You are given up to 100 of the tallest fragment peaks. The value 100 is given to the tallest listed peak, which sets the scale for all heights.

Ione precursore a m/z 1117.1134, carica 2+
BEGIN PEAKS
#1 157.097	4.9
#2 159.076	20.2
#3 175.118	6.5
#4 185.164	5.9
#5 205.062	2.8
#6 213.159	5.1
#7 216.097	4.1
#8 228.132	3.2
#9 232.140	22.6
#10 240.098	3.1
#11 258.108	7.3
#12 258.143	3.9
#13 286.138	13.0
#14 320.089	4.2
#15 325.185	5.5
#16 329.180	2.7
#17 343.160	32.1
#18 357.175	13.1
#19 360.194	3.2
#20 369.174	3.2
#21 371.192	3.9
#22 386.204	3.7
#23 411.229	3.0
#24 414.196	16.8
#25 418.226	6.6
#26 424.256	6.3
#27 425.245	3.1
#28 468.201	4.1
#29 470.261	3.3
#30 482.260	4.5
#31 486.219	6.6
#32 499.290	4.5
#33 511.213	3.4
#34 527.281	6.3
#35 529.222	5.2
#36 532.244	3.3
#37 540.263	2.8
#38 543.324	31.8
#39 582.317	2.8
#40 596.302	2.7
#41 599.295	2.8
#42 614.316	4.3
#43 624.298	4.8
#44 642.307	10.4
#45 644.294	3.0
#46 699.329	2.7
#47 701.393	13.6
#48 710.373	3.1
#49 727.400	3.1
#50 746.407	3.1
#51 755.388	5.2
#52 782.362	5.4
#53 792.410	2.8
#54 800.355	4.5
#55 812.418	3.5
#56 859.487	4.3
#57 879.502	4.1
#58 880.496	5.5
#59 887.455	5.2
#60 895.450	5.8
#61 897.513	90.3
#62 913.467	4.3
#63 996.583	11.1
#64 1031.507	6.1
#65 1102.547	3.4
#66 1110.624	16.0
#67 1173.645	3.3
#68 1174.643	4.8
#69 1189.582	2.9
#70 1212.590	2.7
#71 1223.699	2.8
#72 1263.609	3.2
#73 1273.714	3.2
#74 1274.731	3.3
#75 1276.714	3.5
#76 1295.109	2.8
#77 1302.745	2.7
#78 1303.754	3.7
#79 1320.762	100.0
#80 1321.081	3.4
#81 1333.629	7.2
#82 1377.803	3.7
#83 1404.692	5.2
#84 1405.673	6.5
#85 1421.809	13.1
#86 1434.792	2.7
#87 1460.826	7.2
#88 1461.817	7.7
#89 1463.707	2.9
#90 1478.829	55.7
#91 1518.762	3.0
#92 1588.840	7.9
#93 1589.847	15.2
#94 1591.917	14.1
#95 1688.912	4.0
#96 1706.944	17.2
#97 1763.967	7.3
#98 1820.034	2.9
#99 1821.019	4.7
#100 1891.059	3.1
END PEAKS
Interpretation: GVE(+57.02)AIDLGTPINVPVGTPTLGR [leaning]; or (+57.02)-GVEAIDLGTPINVPVGTPTLGR [doubtful]
The site of the modification is ambiguous.
Source protein: ATP synthase subunit beta, chloroplastic (atpB, A0T0D2); Protein positions: 72-93; Precursor neutral mass: 2232.212 Da
Ion assignments (first sequence):
mz,ion
175.12,y1
232.14,y2
543.32,y5
701.39,y7
897.51,y9
996.58,y10
1110.62,y11
1223.70,y12
1320.76,y13
1421.81,y14
1478.83,y15
1591.92,y16
1706.94,y17
1820.03,y18
1891.06,y19
157.10,b2
343.16,b3
414.20,b4
527.28,b5
642.31,b6
755.39,b7
812.42,b8
913.47,b9
1589.85,b16
879.50,y9-H2O
1302.75,y13-H2O
1460.83,y15-H2O
624.30,b6-H2O
895.45,b9-H2O
386.20,a4
499.29,a5
614.32,a6
727.40,a7
159.08,internal GT
228.13,internal IN
240.10,internal E(+57.02)A-H2O
258.11,internal E(+57.02)A
258.14,internal VGT
286.14,internal VE(+57.02)
325.19,internal PIN
357.18,internal VE(+57.02)A
371.19,internal E(+57.02)AI
424.26,internal PINV
470.26,internal VE(+57.02)AI
486.22,internal E(+57.02)AID
1303.75,y13-H2O 13C

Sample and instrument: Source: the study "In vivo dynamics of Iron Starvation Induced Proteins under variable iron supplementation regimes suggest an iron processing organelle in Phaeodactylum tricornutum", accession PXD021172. The specimen is from Phaeodactylum tricornutum. Protease: trypsin. Analysis was carried out on Q Exactive Plus.